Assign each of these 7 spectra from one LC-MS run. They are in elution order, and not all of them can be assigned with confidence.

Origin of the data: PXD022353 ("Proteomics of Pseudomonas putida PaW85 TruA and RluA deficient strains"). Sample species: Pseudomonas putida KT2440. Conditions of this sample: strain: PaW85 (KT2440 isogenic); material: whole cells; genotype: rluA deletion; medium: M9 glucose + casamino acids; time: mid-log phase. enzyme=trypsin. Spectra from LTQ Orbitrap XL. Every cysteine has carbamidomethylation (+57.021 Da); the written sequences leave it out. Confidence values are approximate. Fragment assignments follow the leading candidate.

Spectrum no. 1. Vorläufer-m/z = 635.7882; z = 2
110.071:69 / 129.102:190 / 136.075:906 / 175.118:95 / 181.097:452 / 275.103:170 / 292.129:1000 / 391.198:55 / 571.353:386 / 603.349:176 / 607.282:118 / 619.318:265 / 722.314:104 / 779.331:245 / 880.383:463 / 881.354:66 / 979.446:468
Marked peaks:
607.282 → y(6)
722.314 → y(7) +N[Deamidated]
779.331 → y(8) +G
880.383 → y(9) +T
979.446 → y(10) +V
292.129 → b(2) +YQ
391.198 → b(3) +V
129.102 → y(1)-H2O
275.103 → b(2)-NH3
136.075 → immonium Y
Best hit: YQVTGN[Deamidated]GGSMQK (90%)
PTMs: deamidation on N6
Matched intensity: 71%
Cleavages seen: 5 of 11
Source protein: Uncharacterized protein (PP_1648, Q88MC5)
Location: 28-39
Species: Pseudomonas putida

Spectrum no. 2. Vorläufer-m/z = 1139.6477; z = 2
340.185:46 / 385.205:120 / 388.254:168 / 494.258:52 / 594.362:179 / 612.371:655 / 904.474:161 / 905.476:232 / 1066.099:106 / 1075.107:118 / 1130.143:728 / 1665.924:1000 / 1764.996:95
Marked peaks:
388.254 → y(4)
1665.924 → y(16)
1764.996 → y(17) +V
385.205 → b(4)
612.371 → b(6) +KV
1066.099 → b(21)++
594.362 → b(6)-H2O
1130.143 → precursor-H2O++
Best hit: EVGVKVPVVVRLEGNNAELGAK as its M+1 isotope (60%)

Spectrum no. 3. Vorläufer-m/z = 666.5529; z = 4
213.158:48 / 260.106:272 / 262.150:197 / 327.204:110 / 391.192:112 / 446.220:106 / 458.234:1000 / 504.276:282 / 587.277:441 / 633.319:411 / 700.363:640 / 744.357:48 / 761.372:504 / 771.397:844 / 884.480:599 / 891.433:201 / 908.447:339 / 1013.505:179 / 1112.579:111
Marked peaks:
262.150 → y(2) +SR
391.192 → y(3) +E
504.276 → y(4) +L
633.319 → y(5) +E
761.372 → y(6) +Q
908.447 → y(7) +F
744.357 → y(6)-NH3
Best hit: THHWFDNGNETQSSLFQELESR as its M+1 isotope (80%) or THHWFDN[Deamidated]GNETQSSLFQELESR (5%)
The 1 Da shift has two readings: isotope or deamidation.
Source protein: OLD protein-like TOPRIM domain-containing protein (PP_3680, Q88GP0)
Location: 538-559
Species: Pseudomonas putida

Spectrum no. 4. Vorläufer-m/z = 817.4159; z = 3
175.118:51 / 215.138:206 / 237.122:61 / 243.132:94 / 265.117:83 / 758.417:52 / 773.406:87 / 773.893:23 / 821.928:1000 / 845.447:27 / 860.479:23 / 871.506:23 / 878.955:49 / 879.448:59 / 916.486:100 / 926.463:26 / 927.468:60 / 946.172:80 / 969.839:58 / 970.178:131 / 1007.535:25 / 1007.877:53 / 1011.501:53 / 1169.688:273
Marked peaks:
175.118 → y(1) +R
845.447 → y(7)
916.486 → y(8) +A
773.406 → y(14)++
821.928 → y(15)++ +P
878.955 → y(16)++ +N
215.138 → int IE-CO
243.132 → int IE
879.448 → y(16)++ isotope
Best hit: FGTCLLNPPQGYALADIEQGKR as its M+2 isotope (90%)
PTMs: only the fixed ones
Matched intensity: 62%
Cleavages seen: 6 of 21
Source protein: Precorrin-3B C17-methyltransferase (cobJ, Q88DJ9)
Location: 137-158
Species: Pseudomonas putida

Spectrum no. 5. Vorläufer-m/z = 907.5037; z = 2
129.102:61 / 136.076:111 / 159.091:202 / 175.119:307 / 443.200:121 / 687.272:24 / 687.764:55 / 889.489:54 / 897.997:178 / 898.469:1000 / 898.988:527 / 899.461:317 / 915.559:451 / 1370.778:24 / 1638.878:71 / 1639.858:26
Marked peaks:
175.119 → y(1) +R
915.559 → y(8)
443.200 → b(4)
1638.878 → b(15)
897.997 → precursor-H2O++
Best hit: GNRDNLIDKLSAVLER as its M+1 isotope (60%)

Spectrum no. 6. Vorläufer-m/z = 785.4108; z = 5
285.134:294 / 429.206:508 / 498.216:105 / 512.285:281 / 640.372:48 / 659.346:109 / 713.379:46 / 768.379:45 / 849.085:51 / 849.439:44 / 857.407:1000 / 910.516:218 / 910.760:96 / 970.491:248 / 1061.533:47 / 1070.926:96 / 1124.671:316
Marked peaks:
857.407 → y(8)
429.206 → y(8)++
970.491 → y(9) +I
713.379 → b(7)
1124.671 → b(11)
498.216 → int PEGVD
Best hit: IAITEANKLGIPVIGVVDTN[Deamidated]SSPEGVDYVIPGNDDAIR (35%) or IAITEANKLGIPVIGVVDTNSSPEGVDYVIPGNDDAIR as its M+1 isotope (25%)
The 1 Da shift has two readings: isotope or deamidation.

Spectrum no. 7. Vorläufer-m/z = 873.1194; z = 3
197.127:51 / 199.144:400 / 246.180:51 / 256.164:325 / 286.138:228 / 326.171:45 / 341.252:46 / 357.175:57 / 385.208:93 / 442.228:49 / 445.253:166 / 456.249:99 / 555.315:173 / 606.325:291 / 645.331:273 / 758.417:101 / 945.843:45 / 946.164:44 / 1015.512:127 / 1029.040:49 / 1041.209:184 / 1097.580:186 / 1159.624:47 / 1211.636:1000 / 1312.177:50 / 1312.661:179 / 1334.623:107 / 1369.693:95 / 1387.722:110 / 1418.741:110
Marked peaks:
445.253 → y(4)
645.331 → y(6) +AE
758.417 → y(7) +L
1015.512 → y(9) +EQ
1211.636 → y(11) +PV
606.325 → y(11)++
1387.722 → b(13)-H2O
197.127 → int PV
286.138 → int EGV
326.171 → int PVE
357.175 → int VEQ
442.228 → int EQLA
Best hit: QTGTTVIIEDVTFPVEQLAEGVNR as its M+1 isotope (30%) or ETGTTVIIEDVTFPVEQLAEGVNR (25%)
The evidence is split between these peptides.